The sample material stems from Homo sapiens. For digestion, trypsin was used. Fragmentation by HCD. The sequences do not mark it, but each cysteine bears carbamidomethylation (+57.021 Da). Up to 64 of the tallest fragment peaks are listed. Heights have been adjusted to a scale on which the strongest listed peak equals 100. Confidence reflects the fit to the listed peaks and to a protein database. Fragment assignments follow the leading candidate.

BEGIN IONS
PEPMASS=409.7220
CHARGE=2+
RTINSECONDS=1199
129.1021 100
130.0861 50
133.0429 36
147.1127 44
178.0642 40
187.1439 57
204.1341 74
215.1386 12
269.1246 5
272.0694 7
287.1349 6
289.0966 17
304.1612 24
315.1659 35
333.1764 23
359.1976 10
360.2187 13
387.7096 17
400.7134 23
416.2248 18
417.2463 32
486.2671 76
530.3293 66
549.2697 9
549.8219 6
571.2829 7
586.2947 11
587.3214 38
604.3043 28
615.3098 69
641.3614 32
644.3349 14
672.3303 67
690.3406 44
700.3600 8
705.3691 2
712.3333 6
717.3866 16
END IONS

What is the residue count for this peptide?
Its length is 8 residues.

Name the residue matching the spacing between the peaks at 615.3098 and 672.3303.
Difference 57.0205, in line with glycine (G) (residue mass 57.0215).

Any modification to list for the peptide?
None.

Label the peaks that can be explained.
y1-H2O at 129.1021 | y2 at 204.1341 | b6 at 615.3098 | b7 at 672.3303 | y1-NH3 at 130.0861 | y7 at 690.3406 | y1 at 147.1127 | y3-NH3 at 315.1659 | p-H2O^2 at 400.7134 | a7 at 644.3349 | y6-H2O at 571.2829

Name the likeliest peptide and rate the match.
* KTEGAQGK, 85%
* something else, 15%

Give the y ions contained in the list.
y1, y2 and y7.

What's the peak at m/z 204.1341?
The peak at m/z 204.1341 is assigned to y2, which represents the last 2 residues (GK), charge 1+.

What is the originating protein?
Ribosome-binding protein 1 (RRBP1, Q9P2E9), residues 521 to 528.

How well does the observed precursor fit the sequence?
With a calculated m/z of 409.7220, the error comes to +0.1 ppm.